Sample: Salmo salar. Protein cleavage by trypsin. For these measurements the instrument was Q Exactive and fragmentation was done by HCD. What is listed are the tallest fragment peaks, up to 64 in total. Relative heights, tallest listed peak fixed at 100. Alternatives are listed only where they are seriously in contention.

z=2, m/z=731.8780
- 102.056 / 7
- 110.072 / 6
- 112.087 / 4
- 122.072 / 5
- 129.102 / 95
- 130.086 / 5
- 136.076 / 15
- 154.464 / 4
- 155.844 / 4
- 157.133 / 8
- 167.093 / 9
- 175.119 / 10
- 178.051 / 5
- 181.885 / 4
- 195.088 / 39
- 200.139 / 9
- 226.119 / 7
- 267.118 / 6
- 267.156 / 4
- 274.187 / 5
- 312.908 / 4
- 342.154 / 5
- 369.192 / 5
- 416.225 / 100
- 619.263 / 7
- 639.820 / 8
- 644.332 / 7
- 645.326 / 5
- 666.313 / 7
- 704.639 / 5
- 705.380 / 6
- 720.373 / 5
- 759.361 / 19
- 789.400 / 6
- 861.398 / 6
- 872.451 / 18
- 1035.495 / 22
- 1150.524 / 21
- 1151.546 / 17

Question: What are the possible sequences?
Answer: IAKDYLDLDPSGR
Conf.: 0.99

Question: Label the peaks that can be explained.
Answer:
- y4, 416.225
- y9, 1035.495
- y10, 1150.524
- y7, 759.361
- y8, 872.451
- imm(Y), 136.076
- y1, 175.119
- internal AK, 200.139
- a2, 157.133
- y11++, 639.820
- y6, 644.332
- imm(R-NH3), 112.087